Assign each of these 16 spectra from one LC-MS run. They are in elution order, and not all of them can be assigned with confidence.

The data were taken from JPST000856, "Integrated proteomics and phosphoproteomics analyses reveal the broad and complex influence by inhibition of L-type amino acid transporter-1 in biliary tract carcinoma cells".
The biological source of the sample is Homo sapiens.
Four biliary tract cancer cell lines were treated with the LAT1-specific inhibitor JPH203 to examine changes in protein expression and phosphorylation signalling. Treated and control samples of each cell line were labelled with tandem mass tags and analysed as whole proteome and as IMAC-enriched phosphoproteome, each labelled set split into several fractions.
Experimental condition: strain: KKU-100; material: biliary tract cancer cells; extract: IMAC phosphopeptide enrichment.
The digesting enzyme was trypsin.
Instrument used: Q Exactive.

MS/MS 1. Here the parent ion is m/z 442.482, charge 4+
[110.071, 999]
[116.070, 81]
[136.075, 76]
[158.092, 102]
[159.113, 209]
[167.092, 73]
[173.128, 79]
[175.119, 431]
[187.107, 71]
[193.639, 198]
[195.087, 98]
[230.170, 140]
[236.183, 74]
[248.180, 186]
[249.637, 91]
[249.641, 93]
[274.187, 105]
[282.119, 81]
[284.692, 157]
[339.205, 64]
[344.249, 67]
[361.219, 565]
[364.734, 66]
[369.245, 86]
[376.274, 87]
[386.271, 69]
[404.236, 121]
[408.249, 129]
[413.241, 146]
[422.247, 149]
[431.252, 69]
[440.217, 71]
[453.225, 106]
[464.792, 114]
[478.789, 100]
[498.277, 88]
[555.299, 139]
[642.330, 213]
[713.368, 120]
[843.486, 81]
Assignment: (tmt)-RLS(ph)STSLASGHSVR
ID confidence: 85%
Other possibilities: (tmt)-RLSSTS(ph)LASGHSVR 5%; (tmt)-RLSS(ph)TSLASGHSVR 5%
Mods: a TMT 6/10/11-plex tag on the N-terminus and phosphorylation on S3; Calculated mass: 1765.9039 Da; Intensity explained: 71%; Bond coverage: 8 of 13; Protein: Serine/threonine-protein kinase D2 (PRKD2, Q9BZL6)
Matched peaks for the first candidate:
* 110.071 = immonium H
* 158.092 = y(1)-NH3
* 159.113 = int(SV-CO)
* 167.092 = int(GH-CO)
* 175.119 = y(1)
* 187.107 = int(SV)
* 193.639 = b(1) 2+
* 195.087 = int(GH)
* 230.170 = whole tag
* 249.641 = y(4) 2+
* 274.187 = y(2)
* 282.119 = int(SGH)
* 284.692 = b(3)-H3PO4 2+
* 361.219 = y(3)
* 386.271 = b(1)
* 422.247 = b(6)-H3PO4 2+
* 478.789 = b(7)-H3PO4 2+
* 498.277 = y(4)
* 555.299 = y(5)
* 642.330 = y(6)
* 713.368 = y(7)
* 843.486 = b(6)-H3PO4

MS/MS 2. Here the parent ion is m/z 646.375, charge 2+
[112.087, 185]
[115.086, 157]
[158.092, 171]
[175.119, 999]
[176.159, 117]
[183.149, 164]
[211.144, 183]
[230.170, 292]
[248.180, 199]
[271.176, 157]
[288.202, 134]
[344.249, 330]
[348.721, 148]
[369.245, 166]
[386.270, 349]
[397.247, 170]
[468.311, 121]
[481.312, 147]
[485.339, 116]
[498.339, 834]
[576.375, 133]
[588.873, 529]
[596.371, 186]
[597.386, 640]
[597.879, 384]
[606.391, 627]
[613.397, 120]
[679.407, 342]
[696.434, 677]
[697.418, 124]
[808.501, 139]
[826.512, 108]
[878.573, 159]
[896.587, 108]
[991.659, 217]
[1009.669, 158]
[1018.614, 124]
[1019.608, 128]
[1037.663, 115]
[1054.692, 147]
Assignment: (tmt)-RVQT(ph)PLLR
ID confidence: 99%
Mods: a TMT 6/10/11-plex tag on the N-terminus and phosphorylation on T4; Calculated mass: 1290.7376 Da; Intensity explained: 58%; Bond coverage: 6 of 7; Protein: Septin-9 (SEPTIN9, Q9UHD8)
Matched peaks:
* 112.087 = immonium R-NH3
* 158.092 = y(1)-NH3
* 175.119 = y(1)
* 183.149 = int(PL-CO)
* 211.144 = int(PL)
* 230.170 = whole tag
* 271.176 = y(2)-NH3
* 288.202 = y(2)
* 348.721 = b(4)-H3PO4 2+
* 386.270 = b(1)
* 397.247 = b(5)-H3PO4 2+
* 468.311 = b(2)-NH3
* 481.312 = y(4)-NH3
* 485.339 = b(2)
* 498.339 = y(4)
* 596.371 = b(3)-NH3
* 597.386 = precursor-H3PO4 2+
* 613.397 = b(3)
* 696.434 = b(4)-H3PO4
* 808.501 = y(7)-H3PO4

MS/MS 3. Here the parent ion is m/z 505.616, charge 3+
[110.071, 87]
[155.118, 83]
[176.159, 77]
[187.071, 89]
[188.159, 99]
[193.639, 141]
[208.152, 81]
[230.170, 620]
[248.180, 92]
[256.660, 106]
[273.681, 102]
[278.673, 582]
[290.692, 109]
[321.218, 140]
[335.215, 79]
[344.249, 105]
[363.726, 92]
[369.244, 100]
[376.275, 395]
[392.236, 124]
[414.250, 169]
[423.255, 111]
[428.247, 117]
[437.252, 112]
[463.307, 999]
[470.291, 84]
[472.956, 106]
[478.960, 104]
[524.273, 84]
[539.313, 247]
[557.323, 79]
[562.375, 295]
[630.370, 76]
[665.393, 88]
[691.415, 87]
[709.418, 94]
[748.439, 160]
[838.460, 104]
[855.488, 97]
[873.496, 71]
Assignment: (tmt)-RTS(ph)LGEVSK(tmt)
ID confidence: 95%
Other possibilities: (tmt)-RT(ph)SLGEVSK(tmt) 5%
Mods: a TMT 6/10/11-plex tag on the N-terminus, phosphorylation on S3 and a TMT 6/10/11-plex tag on K9; Calculated mass: 1513.8271 Da; Intensity explained: 60%; Bond coverage: 6 of 8; Protein: Neurabin-1 (PPP1R9A, Q9ULJ8)
Matched peaks for the first candidate:
* 187.071 = int(GE)
* 193.639 = b(1) 2+
* 230.170 = whole tag
* 278.673 = b(3)-H3PO4 2+
* 335.215 = b(4)-H3PO4 2+
* 363.726 = b(5)-H3PO4 2+
* 376.275 = y(1)
* 428.247 = b(6)-H3PO4 2+
* 463.307 = y(2)
* 470.291 = b(2)-NH3
* 472.956 = precursor-H3PO4 3+
* 562.375 = y(3)
* 691.415 = y(4)
* 748.439 = y(5)
* 855.488 = b(6)-H3PO4

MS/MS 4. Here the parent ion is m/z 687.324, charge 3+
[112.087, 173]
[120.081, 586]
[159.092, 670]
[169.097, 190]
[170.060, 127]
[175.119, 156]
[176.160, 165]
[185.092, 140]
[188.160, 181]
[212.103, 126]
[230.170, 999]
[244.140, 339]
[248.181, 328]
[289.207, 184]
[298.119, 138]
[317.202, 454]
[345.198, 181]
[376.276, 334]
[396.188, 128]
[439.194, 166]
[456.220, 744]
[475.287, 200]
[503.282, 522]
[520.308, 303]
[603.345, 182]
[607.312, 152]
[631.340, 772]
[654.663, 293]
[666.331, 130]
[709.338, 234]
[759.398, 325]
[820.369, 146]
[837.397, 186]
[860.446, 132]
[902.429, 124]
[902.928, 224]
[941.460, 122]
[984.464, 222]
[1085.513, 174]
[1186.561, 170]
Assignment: (tmt)-SWQQTTFQNRPDS(ph)R
ID confidence: 99%
Mods: a TMT 6/10/11-plex tag on the N-terminus and phosphorylation on S13; Calculated mass: 2058.9476 Da; Intensity explained: 62%; Bond coverage: 6 of 13; Protein: Histone-lysine N-methyltransferase SETD2 (SETD2, Q9BYW2)
Matched peaks:
* 112.087 = immonium R-NH3
* 120.081 = immonium F
* 159.092 = immonium W
* 175.119 = y(1)
* 230.170 = whole tag
* 244.140 = y(2)-H3PO4
* 289.207 = a(1)
* 317.202 = b(1)
* 456.220 = y(4)-H3PO4
* 475.287 = a(2)
* 503.282 = b(2)
* 603.345 = a(3)
* 631.340 = b(3)
* 654.663 = precursor-H3PO4 3+
* 666.331 = y(11)-H3PO4 2+
* 759.398 = b(4)
* 860.446 = b(5)

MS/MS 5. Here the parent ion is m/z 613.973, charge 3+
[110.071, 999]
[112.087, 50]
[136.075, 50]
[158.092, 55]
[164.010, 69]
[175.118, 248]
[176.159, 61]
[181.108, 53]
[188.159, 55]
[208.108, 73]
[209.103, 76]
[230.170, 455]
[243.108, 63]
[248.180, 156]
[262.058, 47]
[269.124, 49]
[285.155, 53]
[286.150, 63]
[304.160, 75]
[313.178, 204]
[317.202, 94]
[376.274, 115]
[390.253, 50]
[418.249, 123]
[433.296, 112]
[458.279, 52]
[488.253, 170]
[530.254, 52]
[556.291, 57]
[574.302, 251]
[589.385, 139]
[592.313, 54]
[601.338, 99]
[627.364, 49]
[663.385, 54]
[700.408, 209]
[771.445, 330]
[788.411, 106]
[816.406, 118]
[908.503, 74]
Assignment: (tmt)-STSSPY(ph)HAGNLLQR
ID confidence: 75%
Other possibilities: (tmt)-STSS(ph)PYHAGNLLQR 15%; (tmt)-STS(ph)SPYHAGNLLQR 5%
Protein: Inactive tyrosine-protein kinase PEAK1 (PEAK1, Q9H792)
Matched peaks for the first candidate:
* 110.071 = immonium H
* 112.087 = immonium R-NH3
* 136.075 = immonium Y
* 158.092 = y(1)-NH3
* 175.118 = y(1)
* 181.108 = int(HA-CO)
* 209.103 = int(HA)
* 230.170 = whole tag
* 243.108 = int(AGN)
* 285.155 = int(GNL)
* 286.150 = y(2)-NH3
* 317.202 = b(1)
* 390.253 = a(2)
* 418.249 = b(2)
* 574.302 = b(4)-H2O
* 592.313 = b(4)
* 700.408 = y(6)
* 771.445 = y(7)
* 908.503 = y(8)

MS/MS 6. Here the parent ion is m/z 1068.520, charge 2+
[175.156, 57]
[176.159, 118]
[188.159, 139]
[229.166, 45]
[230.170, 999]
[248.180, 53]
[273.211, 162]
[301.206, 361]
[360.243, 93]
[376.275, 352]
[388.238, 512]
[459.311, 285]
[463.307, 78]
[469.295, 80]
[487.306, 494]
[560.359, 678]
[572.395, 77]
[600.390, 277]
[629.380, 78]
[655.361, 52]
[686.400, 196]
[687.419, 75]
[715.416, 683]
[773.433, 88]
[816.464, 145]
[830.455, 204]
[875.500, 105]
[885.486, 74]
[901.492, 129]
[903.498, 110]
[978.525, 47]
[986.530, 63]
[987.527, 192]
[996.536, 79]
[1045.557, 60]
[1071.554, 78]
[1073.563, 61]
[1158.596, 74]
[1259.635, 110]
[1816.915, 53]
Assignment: (tmt)-ASVLDTSM(ox)SAGSGS(ph)PSK(tmt)
ID confidence: 98%
Mods: a TMT 6/10/11-plex tag on the N-terminus, oxidation on M8, phosphorylation on S14 and a TMT 6/10/11-plex tag on K17; Calculated mass: 2135.0223 Da; Intensity explained: 85%; Bond coverage: 10 of 16; Protein: LIM and calponin homology domains-containing protein 1 (LIMCH1, Q9UPQ0)
Matched peaks:
* 230.170 = whole tag
* 273.211 = a(1)
* 301.206 = b(1)
* 360.243 = a(2)
* 376.275 = y(1)
* 388.238 = b(2)
* 459.311 = a(3)
* 463.307 = y(2)
* 469.295 = b(3)-H2O
* 487.306 = b(3)
* 560.359 = y(3)
* 572.395 = a(4)
* 600.390 = b(4)
* 629.380 = y(4)-H3PO4
* 686.400 = y(5)-H3PO4
* 687.419 = a(5)
* 715.416 = b(5)
* 773.433 = y(6)-H3PO4
* 816.464 = b(6)
* 830.455 = y(7)-H3PO4
* 875.500 = a(7)
* 885.486 = b(7)-H2O
* 901.492 = y(8)-H3PO4
* 903.498 = b(7)
* 986.530 = b(8)-CH4SO
* 1073.563 = b(9)-CH4SO

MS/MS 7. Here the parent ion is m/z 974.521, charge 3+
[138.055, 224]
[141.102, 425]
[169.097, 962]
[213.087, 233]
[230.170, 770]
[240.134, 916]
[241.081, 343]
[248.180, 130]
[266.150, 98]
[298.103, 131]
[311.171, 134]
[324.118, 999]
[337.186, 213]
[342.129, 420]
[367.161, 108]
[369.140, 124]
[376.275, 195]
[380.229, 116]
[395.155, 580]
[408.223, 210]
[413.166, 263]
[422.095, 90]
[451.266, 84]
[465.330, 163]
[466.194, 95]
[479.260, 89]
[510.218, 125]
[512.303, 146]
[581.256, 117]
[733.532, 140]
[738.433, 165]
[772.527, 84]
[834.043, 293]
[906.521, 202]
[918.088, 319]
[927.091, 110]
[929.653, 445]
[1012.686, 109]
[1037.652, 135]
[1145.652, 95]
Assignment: (ac)-S(ph)ETAPAAPAAPAPAEK(tmt)T(ph)PVK(tmt)K(tmt)
ID confidence: 90%
Other possibilities: (ac)-SET(ph)APAAPAAPAPAEK(tmt)T(ph)PVK(tmt)K(tmt) 10%
Mods: acetylation on the N-terminus, phosphorylation on S1, a TMT 6/10/11-plex tag on K16, phosphorylation on T17, a TMT 6/10/11-plex tag on K20 and a TMT 6/10/11-plex tag on K21; Calculated mass: 2920.5321 Da; Intensity explained: 53%; Bond coverage: 3 of 20; Protein: Histone H1.4 (H1-4, P10412)
Matched peaks for the first candidate:
* 230.170 = whole tag
* 240.134 = int(APA)
* 241.081 = b(2)-H3PO4
* 266.150 = int(PAP)
* 311.171 = int(APAA)
* 337.186 = int(PAAP)
* 342.129 = b(3)-H3PO4
* 376.275 = y(1)
* 408.223 = int(PAAPA)
* 413.166 = b(4)-H3PO4
* 422.095 = b(3)-H2O
* 465.330 = y(4) 2+
* 479.260 = int(PAAPAA)
* 510.218 = b(5)-H3PO4
* 581.256 = b(6)-H3PO4
* 733.532 = y(2)
* 834.043 = y(9)-H3PO4 2+
* 918.088 = y(11)-H3PO4 2+
* 929.653 = y(4)
* 1012.686 = y(5)-H3PO4
* 1037.652 = y(14)-H3PO4 2+

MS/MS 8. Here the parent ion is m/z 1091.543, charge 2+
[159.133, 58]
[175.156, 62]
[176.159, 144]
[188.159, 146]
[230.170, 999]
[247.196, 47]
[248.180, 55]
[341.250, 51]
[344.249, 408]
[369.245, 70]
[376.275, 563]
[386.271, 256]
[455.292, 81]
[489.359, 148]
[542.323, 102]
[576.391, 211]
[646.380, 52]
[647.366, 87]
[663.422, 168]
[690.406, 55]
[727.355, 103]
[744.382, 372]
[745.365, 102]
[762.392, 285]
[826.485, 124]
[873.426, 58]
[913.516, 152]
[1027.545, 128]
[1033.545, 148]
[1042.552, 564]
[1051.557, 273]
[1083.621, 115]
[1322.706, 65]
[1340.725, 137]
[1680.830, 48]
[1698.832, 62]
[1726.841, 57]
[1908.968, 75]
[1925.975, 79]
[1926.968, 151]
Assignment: (tmt)-RSSSDEQGLS(ph)YSSLK(tmt)
ID confidence: 45%
Other possibilities: (tmt)-RS(ph)SSDEQGLSYSSLK(tmt) 30%; (tmt)-RSSS(ph)DEQGLSYSSLK(tmt) 15%; (tmt)-RSS(ph)SDEQGLSYSSLK(tmt) 10%
Protein: Interleukin-1 receptor accessory protein (IL1RAP, Q9NPH3)
Matched peaks for the first candidate:
* 230.170 = whole tag
* 376.275 = y(1)
* 386.271 = b(1)
* 455.292 = b(2)-H2O
* 489.359 = y(2)
* 542.323 = b(3)-H2O
* 576.391 = y(3)
* 647.366 = b(4)
* 663.422 = y(4)
* 744.382 = b(5)-H2O
* 745.365 = b(5)-NH3
* 762.392 = b(5)
* 826.485 = y(5)
* 873.426 = b(6)-H2O
* 1042.552 = precursor-H3PO4 2+
* 1322.706 = y(10)-H3PO4
* 1698.832 = y(14)-H3PO4

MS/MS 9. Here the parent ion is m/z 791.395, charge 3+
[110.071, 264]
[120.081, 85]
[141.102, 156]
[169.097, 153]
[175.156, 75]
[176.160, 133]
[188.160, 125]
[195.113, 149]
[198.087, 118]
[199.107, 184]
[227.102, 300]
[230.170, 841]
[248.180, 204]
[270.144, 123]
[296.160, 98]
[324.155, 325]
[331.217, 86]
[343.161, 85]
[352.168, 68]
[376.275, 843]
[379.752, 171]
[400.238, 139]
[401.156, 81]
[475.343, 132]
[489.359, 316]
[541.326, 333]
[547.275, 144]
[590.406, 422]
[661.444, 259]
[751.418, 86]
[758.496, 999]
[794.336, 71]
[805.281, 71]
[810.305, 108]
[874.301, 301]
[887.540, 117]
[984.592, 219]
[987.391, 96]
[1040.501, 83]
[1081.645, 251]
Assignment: (tmt)-TS(ph)M(ox)C(cam)SIQSAPPEPATLK(tmt)
ID confidence: 98%
Mods: a TMT 6/10/11-plex tag on the N-terminus, phosphorylation on S2, oxidation on M3, carbamidomethylation on C4 and a TMT 6/10/11-plex tag on K17; Calculated mass: 2371.1570 Da; Intensity explained: 80%; Bond coverage: 10 of 16; Protein: Calpastatin (CAST, P20810)
Matched peaks:
* 141.102 = int(AP-CO)
* 169.097 = int(AP)
* 195.113 = int(PP)
* 199.107 = int(PE-CO)
* 227.102 = int(PE)
* 230.170 = whole tag
* 270.144 = int(PAT)
* 324.155 = int(PPE)
* 331.217 = b(1)
* 376.275 = y(1)
* 379.752 = y(5) 2+
* 400.238 = b(2)-H3PO4
* 489.359 = y(2)
* 541.326 = y(8) 2+
* 547.275 = b(3)-H3PO4
* 590.406 = y(3)
* 661.444 = y(4)
* 758.496 = y(5)
* 794.336 = b(5)-H3PO4
* 805.281 = b(4)
* 874.301 = b(5)-H2O
* 887.540 = y(6)
* 984.592 = y(7)
* 987.391 = b(6)-H2O
* 1081.645 = y(8)

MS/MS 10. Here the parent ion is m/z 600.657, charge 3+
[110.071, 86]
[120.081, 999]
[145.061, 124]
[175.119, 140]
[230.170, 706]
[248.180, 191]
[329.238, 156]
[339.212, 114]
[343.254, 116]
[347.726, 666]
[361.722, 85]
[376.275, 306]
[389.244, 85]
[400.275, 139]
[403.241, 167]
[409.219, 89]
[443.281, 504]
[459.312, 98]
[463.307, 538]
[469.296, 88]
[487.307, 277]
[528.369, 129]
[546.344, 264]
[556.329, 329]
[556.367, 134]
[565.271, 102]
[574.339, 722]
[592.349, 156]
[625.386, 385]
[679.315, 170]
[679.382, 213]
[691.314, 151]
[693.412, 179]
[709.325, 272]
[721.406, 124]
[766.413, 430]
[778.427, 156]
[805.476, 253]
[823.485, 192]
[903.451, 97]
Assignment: (tmt)-VNIS(ph)PTISSESK(tmt)
ID confidence: 99%
Mods: a TMT 6/10/11-plex tag on the N-terminus, phosphorylation on S4 and a TMT 6/10/11-plex tag on K12; Calculated mass: 1798.9483 Da; Intensity explained: 46%; Bond coverage: 8 of 11; Protein: Endonuclease 8-like 3 (NEIL3, Q8TAT5)
Matched peaks:
* 230.170 = whole tag
* 329.238 = b(1)
* 376.275 = y(1)
* 443.281 = b(2)
* 463.307 = y(2)
* 528.369 = a(3)
* 556.367 = b(3)
* 574.339 = y(3)-H2O
* 592.349 = y(3)
* 625.386 = b(4)-H3PO4
* 679.382 = y(4)
* 766.413 = y(5)
* 823.485 = b(6)-H3PO4
* 903.451 = b(6)-H2O

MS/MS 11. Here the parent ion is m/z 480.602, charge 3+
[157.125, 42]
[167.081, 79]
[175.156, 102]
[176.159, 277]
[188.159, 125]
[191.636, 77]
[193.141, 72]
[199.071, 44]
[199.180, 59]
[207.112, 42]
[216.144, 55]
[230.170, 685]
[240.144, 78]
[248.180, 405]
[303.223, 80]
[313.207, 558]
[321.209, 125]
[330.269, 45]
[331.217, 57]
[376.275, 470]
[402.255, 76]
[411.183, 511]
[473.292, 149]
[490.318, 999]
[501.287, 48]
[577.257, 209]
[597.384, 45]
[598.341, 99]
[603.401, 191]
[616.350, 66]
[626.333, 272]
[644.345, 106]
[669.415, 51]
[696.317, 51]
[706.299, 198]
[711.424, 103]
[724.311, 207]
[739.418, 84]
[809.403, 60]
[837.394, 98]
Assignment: (tmt)-T(ph)PSELINK(tmt)
ID confidence: 99%
Mods: a TMT 6/10/11-plex tag on the N-terminus, phosphorylation on T1 and a TMT 6/10/11-plex tag on K8; Calculated mass: 1438.7838 Da; Intensity explained: 59%; Bond coverage: 5 of 7; Protein: Isoform 4 of Microtubule-associated protein 4 (MAP4, P27816-4)
Matched peaks:
* 230.170 = whole tag
* 376.275 = y(1)
* 411.183 = b(1)
* 473.292 = y(2)-NH3
* 490.318 = y(2)
* 577.257 = b(3)-H2O
* 603.401 = y(3)
* 626.333 = b(4)-H3PO4
* 696.317 = a(4)
* 706.299 = b(4)-H2O
* 724.311 = b(4)
* 739.418 = b(5)-H3PO4
* 809.403 = a(5)
* 837.394 = b(5)

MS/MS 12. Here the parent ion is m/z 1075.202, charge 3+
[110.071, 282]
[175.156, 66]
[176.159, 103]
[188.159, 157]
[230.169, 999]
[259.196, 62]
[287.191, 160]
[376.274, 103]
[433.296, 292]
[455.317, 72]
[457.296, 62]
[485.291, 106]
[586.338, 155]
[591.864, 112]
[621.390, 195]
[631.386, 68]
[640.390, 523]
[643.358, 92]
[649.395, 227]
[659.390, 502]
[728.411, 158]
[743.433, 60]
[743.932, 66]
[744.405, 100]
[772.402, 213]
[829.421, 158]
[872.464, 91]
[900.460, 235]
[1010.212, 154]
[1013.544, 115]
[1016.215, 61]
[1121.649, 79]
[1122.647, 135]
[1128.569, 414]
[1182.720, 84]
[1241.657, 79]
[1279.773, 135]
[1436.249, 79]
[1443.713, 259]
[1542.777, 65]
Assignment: (tmt)-GPTTGEGALDLSDVHS(ph)PPK(tmt)S(ph)PEGK(tmt)
ID confidence: 99%
Mods: a TMT 6/10/11-plex tag on the N-terminus, phosphorylation on S16, a TMT 6/10/11-plex tag on K19, phosphorylation on S20 and a TMT 6/10/11-plex tag on K24; Calculated mass: 3222.5819 Da; Intensity explained: 80%; Bond coverage: 15 of 23; Protein: Centrosomal protein 43 (CEP43, O95684)
Matched peaks:
* 110.071 = immonium H
* 230.169 = whole tag
* 259.196 = a(1)
* 287.191 = b(1)
* 376.274 = y(1)
* 433.296 = y(2)
* 455.317 = int(PK(tmt))
* 457.296 = a(3)
* 485.291 = b(3)
* 586.338 = b(4)
* 591.864 = y(7)-H3PO4 2+
* 640.390 = y(8)-H3PO4 2+
* 643.358 = b(5)
* 659.390 = y(4)
* 728.411 = y(5)-H3PO4
* 744.405 = a(6)
* 772.402 = b(6)
* 829.421 = b(7)
* 872.464 = a(8)
* 900.460 = b(8)
* 1013.544 = b(9)
* 1128.569 = b(10)
* 1182.720 = y(7)-H3PO4
* 1241.657 = b(11)
* 1279.773 = y(8)-H3PO4
* 1443.713 = b(13)
* 1542.777 = b(14)

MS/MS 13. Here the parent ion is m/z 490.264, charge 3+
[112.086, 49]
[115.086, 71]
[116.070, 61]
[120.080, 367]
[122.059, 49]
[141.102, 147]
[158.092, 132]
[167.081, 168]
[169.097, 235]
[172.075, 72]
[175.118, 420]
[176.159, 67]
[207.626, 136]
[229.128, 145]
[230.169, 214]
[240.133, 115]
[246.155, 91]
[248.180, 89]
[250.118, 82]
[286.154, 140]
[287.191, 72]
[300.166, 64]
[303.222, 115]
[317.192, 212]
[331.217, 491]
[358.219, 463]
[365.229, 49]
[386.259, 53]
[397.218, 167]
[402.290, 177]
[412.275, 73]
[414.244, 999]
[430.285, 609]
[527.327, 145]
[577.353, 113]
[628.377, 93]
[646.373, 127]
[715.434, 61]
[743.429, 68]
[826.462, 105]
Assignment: (tmt)-TVFS(ph)PTLPAAR
ID confidence: 99%
Mods: a TMT 6/10/11-plex tag on the N-terminus and phosphorylation on S4; Calculated mass: 1467.7690 Da; Intensity explained: 77%; Bond coverage: 9 of 10; Protein: Zinc finger CCCH-type antiviral protein 1 (ZC3HAV1, Q7Z2W4)
Matched peaks:
* 112.086 = immonium R-NH3
* 120.080 = immonium F
* 141.102 = int(PA-CO)
* 158.092 = y(1)-NH3
* 169.097 = int(PA)
* 175.118 = y(1)
* 207.626 = y(4) 2+
* 229.128 = y(2)-NH3
* 230.169 = whole tag
* 240.133 = int(PAA)
* 246.155 = y(2)
* 300.166 = y(3)-NH3
* 303.222 = a(1)
* 317.192 = y(3)
* 331.217 = b(1)
* 397.218 = y(4)-NH3
* 402.290 = a(2)
* 412.275 = b(2)-H2O
* 414.244 = y(4)
* 430.285 = b(2)
* 527.327 = y(5)
* 577.353 = b(3)
* 628.377 = y(6)
* 646.373 = b(4)-H3PO4
* 743.429 = b(5)-H3PO4

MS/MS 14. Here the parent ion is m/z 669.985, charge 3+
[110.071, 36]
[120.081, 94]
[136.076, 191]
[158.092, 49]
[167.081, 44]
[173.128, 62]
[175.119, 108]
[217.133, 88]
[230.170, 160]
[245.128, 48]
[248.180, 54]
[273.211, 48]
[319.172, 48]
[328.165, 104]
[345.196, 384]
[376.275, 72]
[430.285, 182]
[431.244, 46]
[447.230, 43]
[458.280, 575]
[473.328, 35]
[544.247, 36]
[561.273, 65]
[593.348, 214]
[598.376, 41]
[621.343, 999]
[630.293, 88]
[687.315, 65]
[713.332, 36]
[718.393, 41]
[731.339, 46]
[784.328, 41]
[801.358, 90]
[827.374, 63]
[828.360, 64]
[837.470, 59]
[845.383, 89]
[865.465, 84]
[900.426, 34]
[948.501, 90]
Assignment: (tmt)-DLYPFTVNTS(ph)NQGSR
ID confidence: 90%
Other possibilities: (tmt)-DLYPFTVNT(ph)SNQGSR 5%
Mods: a TMT 6/10/11-plex tag on the N-terminus and phosphorylation on S10; Calculated mass: 2006.9302 Da; Intensity explained: 80%; Bond coverage: 9 of 14; Protein: Dedicator of cytokinesis protein 10 (DOCK10, Q96BY6)
Matched peaks for the first candidate:
* 120.081 = immonium F
* 136.076 = immonium Y
* 158.092 = y(1)-NH3
* 175.119 = y(1)
* 217.133 = int(PF-CO)
* 230.170 = whole tag
* 245.128 = int(PF)
* 319.172 = y(3)
* 345.196 = b(1)
* 430.285 = a(2)
* 447.230 = y(4)
* 458.280 = b(2)
* 544.247 = y(5)-NH3
* 561.273 = y(5)
* 593.348 = a(3)
* 621.343 = b(3)
* 630.293 = y(6)-H3PO4
* 718.393 = b(4)
* 731.339 = y(7)-H3PO4
* 837.470 = a(5)
* 845.383 = y(8)-H3PO4
* 865.465 = b(5)
* 948.501 = b(6)-H2O

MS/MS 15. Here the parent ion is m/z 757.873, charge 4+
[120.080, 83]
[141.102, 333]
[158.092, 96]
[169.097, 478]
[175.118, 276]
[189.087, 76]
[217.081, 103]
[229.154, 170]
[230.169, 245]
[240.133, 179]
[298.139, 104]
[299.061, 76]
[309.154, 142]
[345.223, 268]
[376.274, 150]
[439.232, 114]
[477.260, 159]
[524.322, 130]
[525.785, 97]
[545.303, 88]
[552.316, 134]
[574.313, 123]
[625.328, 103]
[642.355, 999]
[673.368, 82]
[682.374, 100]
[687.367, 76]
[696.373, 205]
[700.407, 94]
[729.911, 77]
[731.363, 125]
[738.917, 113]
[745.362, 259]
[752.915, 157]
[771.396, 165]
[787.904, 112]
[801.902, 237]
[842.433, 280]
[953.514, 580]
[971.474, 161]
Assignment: (tmt)-WQRPSS(ph)PPPFLPAASEEAEPAEGLR
ID confidence: 75%
Other possibilities: (tmt)-WQRPS(ph)SPPPFLPAASEEAEPAEGLR 25%
Protein: Taperin (TPRN, Q4KMQ1)
Matched peaks for the first candidate:
* 120.080 = immonium F
* 141.102 = int(PA-CO)
* 158.092 = y(1)-NH3
* 169.097 = int(PA)
* 175.118 = y(1)
* 189.087 = int(SE-CO)
* 217.081 = int(SE)
* 230.169 = whole tag
* 240.133 = int(PAA)
* 298.139 = int(AEP)
* 345.223 = y(3)
* 439.232 = int(PPPF)
* 477.260 = b(6)-H3PO4 2+
* 525.785 = b(7)-H3PO4 2+
* 545.303 = y(5)
* 552.316 = int(PPPFL)
* 574.313 = b(8)-H3PO4 2+
* 625.328 = y(6)-NH3
* 642.355 = y(6)
* 696.373 = b(10)-H3PO4 2+
* 700.407 = b(3)
* 745.362 = b(10) 2+
* 752.915 = b(11)-H3PO4 2+
* 771.396 = y(7)
* 801.902 = b(11) 2+
* 842.433 = y(8)
* 953.514 = b(6)-H3PO4
* 971.474 = y(9)

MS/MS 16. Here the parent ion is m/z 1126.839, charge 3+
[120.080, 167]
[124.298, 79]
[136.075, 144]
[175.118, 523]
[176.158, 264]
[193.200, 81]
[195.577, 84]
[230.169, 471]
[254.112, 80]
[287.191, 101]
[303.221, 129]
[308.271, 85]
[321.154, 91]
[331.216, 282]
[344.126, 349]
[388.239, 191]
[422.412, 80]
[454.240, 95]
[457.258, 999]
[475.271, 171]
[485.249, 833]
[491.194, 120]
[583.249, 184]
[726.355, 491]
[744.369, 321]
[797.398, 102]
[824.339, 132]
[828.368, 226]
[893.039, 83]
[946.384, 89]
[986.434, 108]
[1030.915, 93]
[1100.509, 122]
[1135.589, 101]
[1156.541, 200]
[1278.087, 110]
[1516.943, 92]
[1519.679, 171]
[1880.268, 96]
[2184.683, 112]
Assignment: (tmt)-TGS(ph)PGDAPERPPLC(cam)DFSEGLSAPMDFYR
ID confidence: 90%
Mods: a TMT 6/10/11-plex tag on the N-terminus, phosphorylation on S3 and carbamidomethylation on C14; Calculated mass: 3377.4937 Da; Intensity explained: 74%; Bond coverage: 9 of 27; Protein: Pleckstrin homology domain-containing family M member 2 (PLEKHM2, Q8IWE5)
Matched peaks:
* 120.080 = immonium F
* 136.075 = immonium Y
* 175.118 = y(1)
* 230.169 = whole tag
* 303.221 = a(1)
* 321.154 = y(2)-NH3
* 331.216 = b(1)
* 344.126 = int(PMD)
* 388.239 = b(2)
* 454.240 = int(APER)
* 457.258 = b(3)-H3PO4
* 485.249 = y(3)
* 491.194 = int(PMDF)
* 583.249 = y(4)-NH3
* 726.355 = b(6)-H3PO4
* 797.398 = b(7)-H3PO4
* 824.339 = b(6)
* 828.368 = y(6)
* 986.434 = y(8)
* 1156.541 = y(10)
* 1278.087 = y(22) 2+
* 1519.679 = y(13)